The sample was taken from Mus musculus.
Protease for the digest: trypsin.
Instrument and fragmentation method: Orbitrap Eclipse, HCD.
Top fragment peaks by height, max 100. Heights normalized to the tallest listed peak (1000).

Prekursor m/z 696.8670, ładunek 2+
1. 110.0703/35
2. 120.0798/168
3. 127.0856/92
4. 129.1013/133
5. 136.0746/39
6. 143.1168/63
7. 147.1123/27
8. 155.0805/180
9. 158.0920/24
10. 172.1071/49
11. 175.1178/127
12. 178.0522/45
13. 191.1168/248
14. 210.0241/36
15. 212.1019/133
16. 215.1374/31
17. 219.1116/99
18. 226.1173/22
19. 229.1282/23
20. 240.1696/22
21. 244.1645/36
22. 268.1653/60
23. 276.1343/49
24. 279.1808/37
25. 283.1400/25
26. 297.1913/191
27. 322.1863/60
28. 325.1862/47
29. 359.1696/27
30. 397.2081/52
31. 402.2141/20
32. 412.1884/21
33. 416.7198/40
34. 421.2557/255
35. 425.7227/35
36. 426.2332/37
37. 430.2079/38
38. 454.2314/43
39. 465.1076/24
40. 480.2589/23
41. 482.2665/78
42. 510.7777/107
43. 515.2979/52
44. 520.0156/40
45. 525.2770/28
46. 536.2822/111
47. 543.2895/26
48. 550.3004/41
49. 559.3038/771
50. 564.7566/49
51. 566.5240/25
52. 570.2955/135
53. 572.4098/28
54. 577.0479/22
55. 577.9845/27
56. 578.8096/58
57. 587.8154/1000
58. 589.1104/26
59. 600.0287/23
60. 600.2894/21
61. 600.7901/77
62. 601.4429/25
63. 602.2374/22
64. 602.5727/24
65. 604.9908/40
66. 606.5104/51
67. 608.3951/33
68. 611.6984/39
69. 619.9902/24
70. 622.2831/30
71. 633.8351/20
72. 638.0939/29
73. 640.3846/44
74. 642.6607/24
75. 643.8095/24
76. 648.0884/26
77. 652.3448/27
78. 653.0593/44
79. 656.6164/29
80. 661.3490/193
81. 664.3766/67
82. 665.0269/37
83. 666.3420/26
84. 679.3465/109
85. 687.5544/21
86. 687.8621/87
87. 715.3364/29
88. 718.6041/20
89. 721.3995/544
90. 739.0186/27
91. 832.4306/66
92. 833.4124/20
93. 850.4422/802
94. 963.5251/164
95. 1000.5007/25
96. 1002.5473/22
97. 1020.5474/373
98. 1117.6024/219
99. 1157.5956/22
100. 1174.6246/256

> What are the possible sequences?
{"AFGPGIEGKDVFR": 0.99}

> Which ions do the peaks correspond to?
Imm-F	120.0798
internal-GP-CO	127.0856
internal-GP	155.0805
y1-NH3	158.0920
y1	175.1178
a2	191.1168
internal-GPG	212.1019
b2	219.1116
internal-PGI	268.1653
b3	276.1343
y2	322.1863
internal-GPGI	325.1862
internal-FGPG	359.1696
internal-PGIE	397.2081
a5	402.2141
y7-H2O++	416.7198
y3	421.2557
y7++	425.7227
b5	430.2079
internal-PGIEG	454.2314
y8++	482.2665
y9++	510.7777
a6	515.2979
b6-H2O	525.2770
y4	536.2822
b6	543.2895
y10-H2O++	550.3004
y10++	559.3038
y11-H2O++	578.8096
y11++	587.8154
y12-H2O++	652.3448
y12++	661.3490
y5	664.3766
precursor-H2O++	687.8621
y6	721.3995
y7-H2O	832.4306
y7-NH3	833.4124
y7	850.4422
y8	963.5251
y9	1020.5474
y10	1117.6024
y11-NH3	1157.5956
y11	1174.6246

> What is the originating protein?
Filamin-B (Flnb, Q80X90), residues 1233 to 1245.